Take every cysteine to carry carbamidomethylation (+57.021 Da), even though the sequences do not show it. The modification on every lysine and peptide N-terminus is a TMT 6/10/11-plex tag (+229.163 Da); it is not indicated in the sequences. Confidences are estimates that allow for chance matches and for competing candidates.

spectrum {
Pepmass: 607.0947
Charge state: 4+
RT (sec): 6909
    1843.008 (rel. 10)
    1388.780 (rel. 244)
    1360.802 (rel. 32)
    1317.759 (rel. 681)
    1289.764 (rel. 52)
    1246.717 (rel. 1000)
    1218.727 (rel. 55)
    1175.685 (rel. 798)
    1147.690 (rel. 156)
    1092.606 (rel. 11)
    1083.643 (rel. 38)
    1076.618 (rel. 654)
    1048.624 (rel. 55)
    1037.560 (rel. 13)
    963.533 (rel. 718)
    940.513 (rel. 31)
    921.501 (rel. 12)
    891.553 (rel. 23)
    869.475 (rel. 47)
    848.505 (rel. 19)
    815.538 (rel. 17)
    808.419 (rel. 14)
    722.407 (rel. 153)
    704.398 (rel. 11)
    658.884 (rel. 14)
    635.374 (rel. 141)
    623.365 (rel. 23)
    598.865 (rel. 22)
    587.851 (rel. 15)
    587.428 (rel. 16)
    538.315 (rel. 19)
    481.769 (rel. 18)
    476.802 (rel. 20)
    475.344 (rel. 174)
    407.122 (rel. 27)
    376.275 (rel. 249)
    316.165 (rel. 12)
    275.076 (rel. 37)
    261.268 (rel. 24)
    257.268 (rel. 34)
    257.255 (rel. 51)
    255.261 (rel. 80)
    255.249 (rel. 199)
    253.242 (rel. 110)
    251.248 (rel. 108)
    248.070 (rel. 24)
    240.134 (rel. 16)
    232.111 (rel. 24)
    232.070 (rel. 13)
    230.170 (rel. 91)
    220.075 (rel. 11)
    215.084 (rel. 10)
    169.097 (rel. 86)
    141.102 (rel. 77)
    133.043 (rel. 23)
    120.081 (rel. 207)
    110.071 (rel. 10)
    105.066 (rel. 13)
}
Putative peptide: KCTDLVAAAPAFSCVK, probability 99%
Mods: only the fixed ones
Elemental formula: C99[13C]12H184N23[15N]3O29S2
Backbone bonds with an ion: 14 of 15
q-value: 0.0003
Organism: Cyprinodon variegatus
Residues the ladder does not order: C2-T3
Assigned peaks:
m/z 1246.717: b7
m/z 1175.685: b6
m/z 963.533: b4
m/z 1317.759: b8
m/z 1076.618: b5
m/z 376.275: y1
m/z 120.081: immonium F
m/z 475.344: y2
m/z 1147.690: a6
m/z 722.407: y4
m/z 635.374: y3
m/z 230.170: cleaved tag
m/z 169.097: int(AP)
m/z 141.102: int(AP-CO)
m/z 1218.727: a7
m/z 1048.624: a5
m/z 1289.764: a8
m/z 869.475: y5
m/z 940.513: y6
m/z 248.070: int(SC)
m/z 133.043: immonium C(cam)
m/z 848.505: b3
m/z 587.428: b1
m/z 240.134: int(AAP)
m/z 1037.560: y7
m/z 316.165: int(PAF)
m/z 220.075: int(SC-CO)
m/z 704.398: y4-H2O

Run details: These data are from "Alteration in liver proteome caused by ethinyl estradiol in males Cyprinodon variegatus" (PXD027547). Origin (species): Cyprinodon variegatus. Proteolytic enzyme: trypsin. Tandem mass spectra were obtained on LTQ Orbitrap Elite.